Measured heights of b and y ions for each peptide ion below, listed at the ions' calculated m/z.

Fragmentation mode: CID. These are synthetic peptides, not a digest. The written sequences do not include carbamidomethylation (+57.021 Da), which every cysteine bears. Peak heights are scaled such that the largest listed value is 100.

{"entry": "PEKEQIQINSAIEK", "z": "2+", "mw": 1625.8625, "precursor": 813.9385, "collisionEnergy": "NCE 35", "peakList": [[227.103,1,"b2"],[276.155,8,"y2"],[355.198,18,"b3"],[389.239,10,"y3"],[427.224,1,"b7++"],[460.277,7,"y4"],[484.240,26,"b4"],[508.293,1,"y9++"],[547.309,16,"y5"],[584.304,1,"b10++"],[612.299,26,"b5"],[619.822,2,"b11++"],[661.352,50,"y6"],[676.364,3,"b12++"],[700.891,100,"y12++"],[725.383,68,"b6"],[740.886,14,"b13++"],[765.412,11,"y13++"],[774.436,46,"y7"],[853.441,21,"b7"],[902.494,81,"y8"],[966.525,35,"b8"],[1015.578,46,"y9"],[1080.568,12,"b9"],[1143.637,49,"y10"],[1167.600,8,"b10"],[1238.638,16,"b11"],[1272.679,45,"y11"],[1351.722,24,"b12"],[1400.774,5,"y12"],[1480.764,7,"b13"],[1529.817,1,"y13"]]}

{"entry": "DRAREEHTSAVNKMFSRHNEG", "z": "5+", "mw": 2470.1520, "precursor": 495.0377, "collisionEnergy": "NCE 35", "peakList": [[167.096,1,"b4+++"],[172.090,1,"b3++"],[204.766,2,"y5+++"],[205.082,2,"y2"],[210.110,1,"b5+++"],[250.140,2,"b4++"],[253.124,1,"b6+++"],[272.135,2,"b2"],[298.811,7,"b7+++"],[306.646,1,"y5++"],[314.662,4,"b5++"],[319.125,4,"y3"],[326.480,9,"y8+++"],[332.493,12,"b8+++"],[343.172,2,"b3"],[350.162,7,"y6++"],[361.504,13,"b9+++"],[369.178,3,"y9+++"],[385.183,6,"b10+++"],[407.193,11,"y10+++"],[418.206,7,"b11+++"],[423.696,9,"y7++"],[440.216,10,"y11+++"],[447.712,100,"b7++"],[456.184,27,"y4"],[456.220,27,"b12+++"],[463.895,15,"y12+++"],[489.217,8,"y8++"],[498.236,2,"b8++"],[498.918,3,"b13+++"],[499.274,3,"b4"],[526.588,26,"y14+++"],[541.752,15,"b9++"],[553.264,18,"y9++"],[572.274,9,"y15+++"],[577.271,45,"b10++"],[591.621,15,"b15+++"],[610.285,48,"y10++"],[612.285,10,"y5"],[615.288,12,"y16+++"],[620.632,7,"b16+++"],[626.805,22,"b11++"],[628.316,17,"b5"],[658.302,7,"y17+++"],[659.820,28,"y11++"],[672.666,7,"b17+++"],[683.827,11,"b12++"],[695.338,39,"y12++"],[699.317,9,"y6"],[710.336,2,"y18+++"],[718.352,1,"b18+++"],[734.015,2,"y19+++"],[738.854,24,"y13++"],[747.874,3,"b13++"],[756.366,2,"b19+++"],[757.359,2,"b6"],[786.049,1,"y20+++"],[789.378,3,"y14++"],[799.381,1,"b20+++"],[813.394,1,"b14++"],[846.385,11,"y7"],[894.418,1,"b7"],[922.429,1,"y16++"],[930.445,1,"b16++"],[977.426,3,"y8"],[1008.495,1,"b17++"],[1082.497,1,"b9"],[1100.519,1,"y19++"],[1105.521,1,"y9"],[1153.534,1,"b10"],[1219.564,1,"y10"],[1366.646,1,"b12"]]}

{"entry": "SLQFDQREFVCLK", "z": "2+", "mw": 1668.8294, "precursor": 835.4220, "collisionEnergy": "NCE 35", "peakList": [[260.197,10,"y2"],[329.182,14,"b3"],[398.207,9,"y6++"],[420.228,49,"y3"],[438.222,2,"b7++"],[476.250,6,"b4"],[476.258,6,"y7++"],[519.296,24,"y4"],[540.287,42,"y8++"],[576.278,14,"b9++"],[591.277,13,"b5"],[666.364,28,"y5"],[671.335,18,"y10++"],[705.827,12,"b11++"],[719.336,6,"b6"],[735.364,43,"y11++"],[762.369,17,"b12++"],[795.407,100,"y6"],[875.437,14,"b7"],[951.508,14,"y7"],[1004.480,30,"b8"],[1079.567,58,"y8"],[1151.548,32,"b9"],[1194.594,16,"y9"],[1250.616,84,"b10"],[1341.662,15,"y10"],[1410.647,22,"b11"],[1469.721,4,"y11"],[1523.731,31,"b12"]]}

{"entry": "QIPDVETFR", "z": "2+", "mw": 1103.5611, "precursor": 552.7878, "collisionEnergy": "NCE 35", "peakList": [[175.119,1,"y1"],[242.150,16,"b2"],[276.642,1,"y4++"],[322.187,3,"y2"],[326.177,1,"y5++"],[339.203,1,"b3"],[423.235,9,"y3"],[432.217,100,"y7++"],[454.230,1,"b4"],[552.278,1,"y4"],[553.298,1,"b5"],[651.346,3,"y5"],[682.341,1,"b6"],[766.373,2,"y6"],[783.388,1,"b7"],[863.426,79,"y7"],[930.457,1,"b8"],[976.510,1,"y8"]]}

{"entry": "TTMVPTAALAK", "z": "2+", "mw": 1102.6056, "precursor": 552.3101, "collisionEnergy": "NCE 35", "peakList": [[203.103,10,"b2"],[218.150,1,"y2"],[237.158,1,"y5++"],[287.682,1,"y6++"],[331.234,1,"y3"],[334.143,13,"b3"],[336.208,4,"y7++"],[385.742,1,"y8++"],[402.271,1,"y4"],[433.212,45,"b4"],[451.262,6,"y9++"],[473.308,1,"y5"],[501.786,2,"y10++"],[530.264,3,"b5"],[574.356,1,"y6"],[631.312,1,"b6"],[671.409,100,"y7"],[702.349,1,"b7"],[770.477,16,"y8"],[773.386,1,"b8"],[886.470,1,"b9"],[901.518,33,"y9"],[957.507,2,"b10"],[1002.565,1,"y10"]]}

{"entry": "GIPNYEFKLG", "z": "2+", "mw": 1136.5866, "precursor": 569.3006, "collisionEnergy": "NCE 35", "peakList": [[171.113,1,"b2"],[189.123,1,"y2"],[268.166,1,"b3"],[317.218,1,"y3"],[382.208,1,"b4"],[464.287,1,"y4"],[475.243,1,"b8++"],[484.248,100,"y8++"],[531.785,6,"b9++"],[540.790,1,"y9++"],[545.272,1,"b5"],[593.329,1,"y5"],[674.314,1,"b6"],[756.393,1,"y6"],[821.383,1,"b7"],[870.436,1,"y7"],[949.478,3,"b8"],[967.488,6,"y8"],[1062.562,1,"b9"],[1080.572,1,"y9"]]}

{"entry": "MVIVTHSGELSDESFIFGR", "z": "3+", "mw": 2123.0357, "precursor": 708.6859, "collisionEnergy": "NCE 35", "peakList": [[231.116,5,"b2"],[232.140,12,"y2"],[320.184,1,"y5++"],[341.191,1,"b6++"],[344.200,5,"b3"],[379.209,63,"y3"],[413.218,2,"b8++"],[428.222,2,"y7++"],[443.269,6,"b4"],[477.739,3,"b9++"],[485.735,4,"y8++"],[492.293,78,"y4"],[534.281,18,"b10++"],[544.316,3,"b5"],[577.797,18,"b11++"],[585.793,15,"y10++"],[635.311,20,"b12++"],[639.361,50,"y5"],[678.825,17,"y12++"],[681.375,16,"b6"],[699.832,100,"b13++"],[722.341,1,"y13++"],[726.393,49,"y6"],[743.348,50,"b14++"],[768.407,6,"b7"],[790.871,5,"y14++"],[816.882,52,"b15++"],[825.429,4,"b8"],[841.394,14,"y15++"],[855.436,23,"y7"],[873.424,73,"b16++"],[890.929,21,"y16++"],[947.471,92,"y17++"],[954.471,22,"b9"],[970.463,18,"y8"],[975.469,14,"b18++"],[1057.495,19,"y9"],[1067.555,17,"b10"],[1154.587,4,"b11"],[1170.579,3,"y10"],[1269.614,5,"b12"],[1299.622,1,"y11"],[1356.643,1,"y12"],[1398.657,1,"b13"],[1443.675,1,"y13"],[1485.689,1,"b14"],[1632.757,1,"b15"]]}

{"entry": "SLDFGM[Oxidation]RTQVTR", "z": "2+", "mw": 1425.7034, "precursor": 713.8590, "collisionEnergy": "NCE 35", "peakList": [[201.123,1,"b2"],[276.167,2,"y2"],[316.150,3,"b3"],[375.235,1,"y3"],[380.725,1,"y6++"],[412.192,1,"b7++"],[454.243,1,"y7++"],[463.219,1,"b4"],[482.753,1,"y8++"],[503.294,3,"y4"],[520.240,1,"b5"],[526.745,1,"b9++"],[556.287,100,"y9++"],[576.279,2,"b10++"],[604.341,5,"y5"],[613.801,6,"y10++"],[626.803,5,"b11++"],[667.276,3,"b6"],[670.343,2,"y11++"],[760.442,1,"y6"],[823.377,2,"b7"],[907.478,1,"y7"],[924.424,1,"b8"],[964.499,1,"y8"],[1052.483,2,"b9"],[1151.551,3,"b10"],[1226.595,1,"y10"],[1252.599,4,"b11"]]}

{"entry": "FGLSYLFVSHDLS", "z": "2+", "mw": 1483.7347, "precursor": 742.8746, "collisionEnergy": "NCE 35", "peakList": [[219.134,1,"y2"],[318.181,3,"b3"],[329.164,1,"y6++"],[334.161,1,"y3"],[405.213,3,"b4"],[459.240,1,"y8++"],[471.220,10,"y4"],[558.252,28,"y5"],[568.277,7,"b5"],[576.298,2,"b10++"],[584.288,1,"y10++"],[633.811,98,"b11++"],[640.830,5,"y11++"],[657.320,21,"y6"],[669.340,1,"y12++"],[681.361,45,"b6"],[690.353,100,"b12++"],[804.389,37,"y7"],[828.429,7,"b7"],[917.473,27,"y8"],[927.497,15,"b8"],[1014.529,6,"b9"],[1080.536,12,"y9"],[1151.588,8,"b10"],[1167.568,14,"y10"],[1266.615,40,"b11"],[1280.652,3,"y11"],[1337.674,1,"y12"],[1379.699,3,"b12"]]}

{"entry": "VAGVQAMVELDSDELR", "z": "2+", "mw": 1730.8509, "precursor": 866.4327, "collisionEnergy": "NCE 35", "peakList": [[288.203,4,"y2"],[327.203,4,"b4"],[417.246,5,"y3"],[455.261,7,"b5"],[488.733,1,"y8++"],[526.298,8,"b6"],[532.273,8,"y4"],[538.267,1,"y9++"],[603.787,1,"y10++"],[619.305,26,"y5"],[639.306,4,"y11++"],[657.339,22,"b7"],[734.332,50,"y6"],[752.869,2,"y13++"],[756.407,25,"b8"],[781.380,1,"y14++"],[816.898,2,"y15++"],[847.416,27,"y7"],[885.450,14,"b9"],[976.458,100,"y8"],[998.534,21,"b10"],[1075.527,73,"y9"],[1113.561,14,"b11"],[1200.593,4,"b12"],[1206.567,54,"y10"],[1277.604,50,"y11"],[1315.620,3,"b13"],[1405.663,36,"y12"],[1444.662,3,"b14"],[1504.731,1,"y13"],[1557.746,4,"b15"],[1561.753,2,"y14"],[1632.790,1,"y15"]]}

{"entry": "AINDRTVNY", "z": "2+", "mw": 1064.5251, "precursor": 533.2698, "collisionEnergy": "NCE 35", "peakList": [[182.081,12,"y1"],[185.128,6,"b2"],[285.653,1,"b5++"],[296.124,45,"y2"],[299.171,1,"b3"],[336.177,1,"b6++"],[395.193,3,"y3"],[414.198,2,"b4"],[441.209,8,"y7++"],[442.733,48,"b8++"],[496.240,6,"y4"],[497.751,3,"y8++"],[570.299,7,"b5"],[652.341,3,"y5"],[671.347,7,"b6"],[767.368,7,"y6"],[770.416,100,"b7"],[881.411,45,"y7"],[884.458,32,"b8"],[994.495,1,"y8"]]}

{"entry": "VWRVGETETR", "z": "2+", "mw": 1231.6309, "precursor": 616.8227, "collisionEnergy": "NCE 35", "peakList": [[175.119,1,"y1"],[276.167,64,"y2"],[286.155,6,"b2"],[318.153,1,"y5++"],[364.198,1,"b6++"],[396.198,1,"y7++"],[405.209,1,"y3"],[442.256,12,"b3"],[474.249,2,"y8++"],[479.243,1,"b8++"],[506.257,25,"y4"],[529.767,1,"b9++"],[541.325,3,"b4"],[567.289,3,"y9++"],[598.346,11,"b5"],[635.299,2,"y5"],[692.321,17,"y6"],[727.389,29,"b6"],[791.389,28,"y7"],[828.436,6,"b7"],[947.490,1,"y8"],[957.479,100,"b8"],[1058.526,8,"b9"],[1133.570,1,"y9"]]}

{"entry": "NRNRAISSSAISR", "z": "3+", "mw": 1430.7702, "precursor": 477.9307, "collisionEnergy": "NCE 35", "peakList": [[136.079,1,"b2++"],[175.119,31,"y1"],[188.121,1,"y3++"],[193.101,1,"b3++"],[223.640,2,"y4++"],[262.151,26,"y2"],[267.156,5,"y5++"],[271.151,40,"b2"],[306.670,10,"b5++"],[354.188,14,"y7++"],[363.212,18,"b6++"],[375.235,31,"y3"],[385.194,16,"b3"],[406.728,8,"b7++"],[446.248,66,"y9++"],[446.272,66,"y4"],[450.244,34,"b8++"],[493.760,8,"b9++"],[524.299,26,"y10++"],[529.279,100,"b10++"],[533.304,51,"y5"],[541.295,10,"b4"],[581.320,58,"y11++"],[585.821,88,"b11++"],[612.332,5,"b5"],[620.336,78,"y6"],[629.337,51,"b12++"],[659.371,16,"y12++"],[707.368,76,"y7"],[725.417,2,"b6"],[812.449,1,"b7"],[820.452,11,"y8"],[891.489,11,"y9"],[899.481,1,"b8"],[1057.550,2,"b10"]]}

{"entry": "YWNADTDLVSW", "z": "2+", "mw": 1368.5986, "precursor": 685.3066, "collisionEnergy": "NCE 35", "peakList": [[205.097,14,"y1"],[292.129,71,"y2"],[350.150,3,"b2"],[391.198,10,"y3"],[464.193,3,"b3"],[504.282,8,"y4"],[535.230,9,"b4"],[619.309,13,"y5"],[650.257,13,"b5"],[720.356,10,"y6"],[751.305,12,"b6"],[835.383,8,"y7"],[866.332,8,"b7"],[906.420,4,"y8"],[979.416,15,"b8"],[1020.463,1,"y9"],[1078.484,100,"b9"],[1165.516,29,"b10"],[1206.543,1,"y10"]]}